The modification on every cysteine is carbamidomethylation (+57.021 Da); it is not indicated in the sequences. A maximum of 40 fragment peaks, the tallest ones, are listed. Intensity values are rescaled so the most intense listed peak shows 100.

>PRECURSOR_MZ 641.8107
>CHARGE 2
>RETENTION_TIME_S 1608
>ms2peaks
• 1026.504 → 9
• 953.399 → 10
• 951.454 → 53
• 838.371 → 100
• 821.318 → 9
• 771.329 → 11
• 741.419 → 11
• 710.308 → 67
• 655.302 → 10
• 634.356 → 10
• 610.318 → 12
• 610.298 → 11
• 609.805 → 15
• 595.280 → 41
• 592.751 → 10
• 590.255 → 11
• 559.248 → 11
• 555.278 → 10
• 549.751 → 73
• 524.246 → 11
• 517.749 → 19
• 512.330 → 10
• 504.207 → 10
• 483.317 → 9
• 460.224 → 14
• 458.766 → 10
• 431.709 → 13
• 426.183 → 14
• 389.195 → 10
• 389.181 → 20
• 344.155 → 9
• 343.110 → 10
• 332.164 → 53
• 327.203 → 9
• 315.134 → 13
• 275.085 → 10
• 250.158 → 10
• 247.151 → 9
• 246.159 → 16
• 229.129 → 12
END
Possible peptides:
#1 LAM[Oxidation]IQDAYDAR [0.99]
PTMs: oxidation on M3 | Error: +3.5 ppm | Matched intensity: 62% | Backbone bonds with an ion: 7 of 10 | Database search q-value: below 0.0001 | Protein match: Transcription-repair-coupling factor (mfd, A0A0H3C9F5) | Position in protein: 297-307 | Order not shown by the fragments: L1-A2, Y8-D9, A10-R11
Fragment matches: 246.159 is y2 | 524.246 is y4 | 595.280 is y5 | 710.308 is y6 | 838.371 is y7 | 951.454 is y8 | 549.751 is y9++ | 332.164 is b3 | 229.129 is y2-NH3 | 344.155 is y3-NH3 | 517.749 is y9-CH4SO++ | 609.805 is p-CH4SO++ | 460.224 is AM[Oxidation]IQ internal

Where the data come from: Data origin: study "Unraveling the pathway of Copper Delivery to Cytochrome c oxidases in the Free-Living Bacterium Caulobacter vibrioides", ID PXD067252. The analysed material came from Caulobacter vibrioides NA1000. Recorded for this sample: strain: NA1000; material: whole cells. The protein sample was treated with trypsin for digestion. Mass spectrometer: timsTOF Pro.